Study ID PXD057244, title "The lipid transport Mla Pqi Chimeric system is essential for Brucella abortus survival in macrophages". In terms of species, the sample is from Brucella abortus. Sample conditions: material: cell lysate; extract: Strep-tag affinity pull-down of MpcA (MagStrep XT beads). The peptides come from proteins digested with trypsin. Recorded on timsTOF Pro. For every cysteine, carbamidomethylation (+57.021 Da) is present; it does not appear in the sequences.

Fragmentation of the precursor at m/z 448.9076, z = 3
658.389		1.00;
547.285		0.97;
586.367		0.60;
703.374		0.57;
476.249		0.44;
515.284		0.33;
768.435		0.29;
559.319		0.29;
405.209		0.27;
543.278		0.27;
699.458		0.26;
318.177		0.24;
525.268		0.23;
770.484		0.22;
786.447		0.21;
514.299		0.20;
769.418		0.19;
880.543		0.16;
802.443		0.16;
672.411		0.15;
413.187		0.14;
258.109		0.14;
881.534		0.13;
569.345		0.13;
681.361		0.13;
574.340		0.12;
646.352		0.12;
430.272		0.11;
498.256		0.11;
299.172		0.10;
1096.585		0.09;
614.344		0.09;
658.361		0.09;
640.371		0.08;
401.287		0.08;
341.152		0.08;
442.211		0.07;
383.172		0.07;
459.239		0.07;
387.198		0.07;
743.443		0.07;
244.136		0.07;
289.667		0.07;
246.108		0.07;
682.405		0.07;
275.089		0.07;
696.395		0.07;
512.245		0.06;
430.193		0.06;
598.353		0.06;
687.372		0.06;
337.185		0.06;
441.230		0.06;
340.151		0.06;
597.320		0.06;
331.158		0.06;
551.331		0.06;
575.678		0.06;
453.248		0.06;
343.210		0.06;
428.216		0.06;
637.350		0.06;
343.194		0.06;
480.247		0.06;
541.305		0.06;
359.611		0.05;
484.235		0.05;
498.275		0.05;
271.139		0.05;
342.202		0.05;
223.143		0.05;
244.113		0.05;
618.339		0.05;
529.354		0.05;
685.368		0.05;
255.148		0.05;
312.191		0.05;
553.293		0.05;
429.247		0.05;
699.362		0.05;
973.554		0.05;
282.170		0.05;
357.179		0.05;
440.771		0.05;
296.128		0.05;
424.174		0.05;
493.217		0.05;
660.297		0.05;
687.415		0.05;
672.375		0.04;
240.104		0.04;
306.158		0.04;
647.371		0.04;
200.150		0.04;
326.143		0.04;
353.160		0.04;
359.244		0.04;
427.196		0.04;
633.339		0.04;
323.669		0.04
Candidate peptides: {"TAAEGLVGVAASGNK": "confident, 99%"}
Modified residues: none
Chemical formula: C56H97N17O21
Theoretical neutral mass: 1343.7045 Da
Intensity explained: 34%
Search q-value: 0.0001
From protein: Elongation factor Ts (tsf, Q57CX8)
Location: 55-69
Taxon: Brucella abortus
Precursor neutral mass: 1343.701 Da
Stretches of unproven order: T1-G5, G13-K15
Ion assignments:
- y3, 318.177
- y4, 405.209
- y5, 476.249
- y6, 547.285
- y7, 646.352
- y8, 703.374
- y9, 802.443
- b5, 430.193
- b6, 543.278
- b8, 699.362
- y4-H2O, 387.198
- y8-H2O, 685.368
- b6-H2O, 525.268
- b8-H2O, 681.361
- a6, 515.284
- internal AEG, 258.109
- internal GVAA, 299.172